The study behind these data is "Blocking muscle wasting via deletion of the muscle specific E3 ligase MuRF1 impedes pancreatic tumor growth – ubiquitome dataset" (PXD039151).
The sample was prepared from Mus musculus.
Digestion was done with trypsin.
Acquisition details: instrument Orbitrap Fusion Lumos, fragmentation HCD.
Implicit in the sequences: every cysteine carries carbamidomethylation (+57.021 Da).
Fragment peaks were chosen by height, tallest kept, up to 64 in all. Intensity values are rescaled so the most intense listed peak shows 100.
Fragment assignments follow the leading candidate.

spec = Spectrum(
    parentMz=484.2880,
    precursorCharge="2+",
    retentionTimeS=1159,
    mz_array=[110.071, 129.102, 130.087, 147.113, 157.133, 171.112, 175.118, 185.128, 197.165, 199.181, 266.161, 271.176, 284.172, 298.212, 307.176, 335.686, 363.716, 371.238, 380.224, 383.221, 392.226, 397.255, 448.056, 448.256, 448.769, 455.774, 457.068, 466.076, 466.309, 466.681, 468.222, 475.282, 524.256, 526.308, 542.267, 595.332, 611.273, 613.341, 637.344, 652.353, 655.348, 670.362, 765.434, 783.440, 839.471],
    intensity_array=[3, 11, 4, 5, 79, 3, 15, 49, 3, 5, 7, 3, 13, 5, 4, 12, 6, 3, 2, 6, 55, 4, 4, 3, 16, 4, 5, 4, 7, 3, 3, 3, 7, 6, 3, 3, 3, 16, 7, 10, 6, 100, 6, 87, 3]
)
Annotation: 110.071 (H immonium), 129.102 (y(1)-H2O), 130.087 (y(1)-NH3), 147.113 (y(1)), 157.133 (a(2)), 171.112 (LG internal), 185.128 (b(2)), 266.161 (y(2)-H2O), 284.172 (y(2)), 298.212 (b(3)), 307.176 (y(4)^2+), 335.686 (y(5)^2+), 383.221 (y(6)-H2O^2+), 392.226 (y(6)^2+), 448.769 (y(7)^2+), 475.282 (precursor-H2O^2+), 524.256 (GSK(gg)H internal), 526.308 (y(3)), 595.332 (y(4)-H2O), 613.341 (y(4)), 652.353 (y(5)-H2O), 670.362 (y(5)), 765.434 (y(6)-H2O), 783.440 (y(6))
What it could be:
  ALLGSK(gg)HK	0.99
PTMs: a diglycine remnant of ubiquitin on K6; Chemical formula: C42H74N14O12; Error: +0.4 ppm; Explained intensity: 84%; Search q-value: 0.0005; Precursor neutral mass: 966.561 Da